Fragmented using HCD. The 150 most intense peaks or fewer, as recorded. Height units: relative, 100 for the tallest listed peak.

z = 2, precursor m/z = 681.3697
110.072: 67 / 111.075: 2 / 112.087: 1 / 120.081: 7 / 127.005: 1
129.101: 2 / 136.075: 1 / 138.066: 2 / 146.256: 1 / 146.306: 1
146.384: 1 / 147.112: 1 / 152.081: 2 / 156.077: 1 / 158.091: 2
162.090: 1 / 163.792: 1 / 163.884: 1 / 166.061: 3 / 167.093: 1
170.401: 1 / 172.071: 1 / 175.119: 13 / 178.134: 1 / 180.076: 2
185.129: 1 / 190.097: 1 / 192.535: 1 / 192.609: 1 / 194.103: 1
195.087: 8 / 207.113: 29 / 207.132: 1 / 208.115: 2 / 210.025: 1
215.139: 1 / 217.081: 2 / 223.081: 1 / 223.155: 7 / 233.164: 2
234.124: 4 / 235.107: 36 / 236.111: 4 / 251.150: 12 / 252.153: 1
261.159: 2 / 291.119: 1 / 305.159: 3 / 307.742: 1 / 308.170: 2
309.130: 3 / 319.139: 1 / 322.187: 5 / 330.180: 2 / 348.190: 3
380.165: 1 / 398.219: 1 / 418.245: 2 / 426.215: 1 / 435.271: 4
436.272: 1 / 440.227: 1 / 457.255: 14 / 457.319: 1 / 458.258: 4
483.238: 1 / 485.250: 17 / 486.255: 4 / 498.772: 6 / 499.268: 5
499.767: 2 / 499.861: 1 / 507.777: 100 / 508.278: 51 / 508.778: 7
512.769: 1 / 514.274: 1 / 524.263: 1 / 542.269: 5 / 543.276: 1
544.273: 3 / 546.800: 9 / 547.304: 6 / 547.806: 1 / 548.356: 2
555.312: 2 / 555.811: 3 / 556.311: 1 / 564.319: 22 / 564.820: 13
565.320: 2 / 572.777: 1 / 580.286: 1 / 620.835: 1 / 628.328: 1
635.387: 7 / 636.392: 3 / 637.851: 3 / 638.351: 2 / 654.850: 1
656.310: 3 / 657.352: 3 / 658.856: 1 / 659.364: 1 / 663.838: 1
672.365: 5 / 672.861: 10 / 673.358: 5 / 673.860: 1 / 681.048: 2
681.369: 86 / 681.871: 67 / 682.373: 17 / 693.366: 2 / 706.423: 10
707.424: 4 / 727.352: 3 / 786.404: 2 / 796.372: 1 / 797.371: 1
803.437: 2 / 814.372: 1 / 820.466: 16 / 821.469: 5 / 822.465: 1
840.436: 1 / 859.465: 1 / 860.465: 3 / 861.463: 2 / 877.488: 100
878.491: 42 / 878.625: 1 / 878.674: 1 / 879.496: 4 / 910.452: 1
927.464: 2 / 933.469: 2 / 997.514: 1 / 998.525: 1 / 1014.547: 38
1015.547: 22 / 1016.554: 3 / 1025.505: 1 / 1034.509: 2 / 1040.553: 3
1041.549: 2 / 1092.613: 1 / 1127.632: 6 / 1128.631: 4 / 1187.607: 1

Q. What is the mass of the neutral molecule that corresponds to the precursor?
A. The calculation (m/z − 1.00728) × 2 returns 1360.725 Da.

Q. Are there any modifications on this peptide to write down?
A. None.

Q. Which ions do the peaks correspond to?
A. 110.072: imm(H), 111.075: imm(H) isotope, 112.087: imm(R-NH3), 120.081: imm(F), 158.091: y1-NH3+, 167.093: int. HG-CO, 172.071: int. GN, 175.119: y1+, 195.087: int. HG, 207.113: a2+, 208.115: a2+ isotope, 223.155: int. LH-CO, 233.164: int. FL-CO, 235.107: b2+, 236.111: b2+ isotope, 251.150: int. LH, 252.153: int. LH isotope, 261.159: int. FL, 305.159: y2-NH3+, 308.170: int. LHG, 309.130: int. HGN, 322.187: y2+, 330.180: b3-H2O+, 348.190: b3+, 380.165: int. HGNA, 398.219: int. FLH, 418.245: y3-NH3+, 435.271: y3+, 436.272: y3+ isotope, 457.255: a4+, 458.258: a4+ isotope, 485.250: b4+, 486.255: b4+ isotope, 498.772: y9-H2O++, 507.777: y9++, 508.278: y9++ isotope, 508.778: y9++ 2nd isotope, 514.274: a5+, 524.263: b5-H2O+, 542.269: b5+, 543.276: b5+ isotope, 548.356: y4+, 555.312: y10-H2O++, 555.811: y10-NH3++, 556.311: y10-NH3++ isotope, 564.319: y10++, 564.820: y10++ isotope, 565.320: y10++ 2nd isotope, 635.387: y5+, 636.392: y5+ isotope, 637.851: y11++, 638.351: y11++ isotope, 656.310: b6+, 672.365: prec-H2O++, 672.861: prec-NH3++, 673.358: prec-NH3++ isotope, 673.860: prec-NH3++ 2nd isotope, 681.369: prec++, 681.871: prec++ isotope, 682.373: prec++ 2nd isotope, 706.423: y6+, 707.424: y6+ isotope, 727.352: b7+, 796.372: b8-H2O+, 797.371: b8-H2O+ isotope, 803.437: y7-NH3+, 820.466: y7+, 821.469: y7+ isotope, 822.465: y7+ 2nd isotope, 860.465: y8-NH3+, 861.463: y8-NH3+ isotope, 877.488: y8+, 878.491: y8+ isotope, 879.496: y8+ 2nd isotope, 927.464: b9+, 997.514: y9-NH3+, 998.525: y9-NH3+ isotope, 1014.547: y9+, 1015.547: y9+ isotope, 1016.554: y9+ 2nd isotope, 1040.553: b10+, 1041.549: b10+ isotope, 1127.632: y10+, 1128.631: y10+ isotope

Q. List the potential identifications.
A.
* SFLHGNASLLFR [99%]